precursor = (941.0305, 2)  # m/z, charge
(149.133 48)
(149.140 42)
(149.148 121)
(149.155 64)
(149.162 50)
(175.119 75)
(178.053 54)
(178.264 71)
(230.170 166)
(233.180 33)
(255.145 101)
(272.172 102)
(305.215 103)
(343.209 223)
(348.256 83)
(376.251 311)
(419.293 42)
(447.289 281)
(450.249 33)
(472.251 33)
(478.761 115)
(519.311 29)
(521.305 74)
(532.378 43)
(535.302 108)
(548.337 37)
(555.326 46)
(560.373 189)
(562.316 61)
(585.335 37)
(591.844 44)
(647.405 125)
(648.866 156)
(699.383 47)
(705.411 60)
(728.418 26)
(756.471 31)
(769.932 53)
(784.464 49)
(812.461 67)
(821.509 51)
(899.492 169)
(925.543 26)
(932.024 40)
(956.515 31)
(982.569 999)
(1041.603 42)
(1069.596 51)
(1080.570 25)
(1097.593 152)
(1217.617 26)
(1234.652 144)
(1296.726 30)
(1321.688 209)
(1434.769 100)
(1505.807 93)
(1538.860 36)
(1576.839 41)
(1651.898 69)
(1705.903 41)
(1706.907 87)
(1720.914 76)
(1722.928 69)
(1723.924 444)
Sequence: [TMTpro]-AALSHDGILNLEAPR
Est. probability: 99%
Formula: C76[13C]7H138N22[15N]2O25
Error: +1.3 ppm
Organism: Mus musculus
Neutral mass: 1880.046 Da
Order not fixed by the main ion series: none
Ion assignments: y9 (982.569), b1 (376.251), b2 (447.289), y3 (343.209), y12 (1321.688), b3 (560.373), b6 (899.492), b10²⁺ (648.866), y10 (1097.593), y11 (1234.652), b4 (647.405), b7²⁺ (478.761), b8²⁺ (535.302), cleaved tag (305.215), y2 (272.172), y2-NH3 (255.145), y13 (1434.769), y14 (1505.807), a1 (348.256), y1 (175.119), y7 (812.461), b11²⁺ (705.411), b12²⁺ (769.932), b8 (1069.596), b5 (784.464), y6 (699.383), b9²⁺ (591.844), a3 (532.378), a2 (419.293), a8 (1041.603), precursor-H2O²⁺ (932.024), y5 (585.335), b12 (1538.860), y4 (472.251), b7 (956.515), a5 (756.471), b10 (1296.726), y11-NH3 (1217.617), y8 (925.543), y10-NH3 (1080.570)

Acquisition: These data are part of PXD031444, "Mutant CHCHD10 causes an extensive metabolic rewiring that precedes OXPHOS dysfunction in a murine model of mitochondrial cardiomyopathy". Source organism: Mus musculus. Conditions of this sample: material: heart. For digestion, trypsin was used. Precursors were fragmented using HCD; instrument: Orbitrap Fusion Lumos.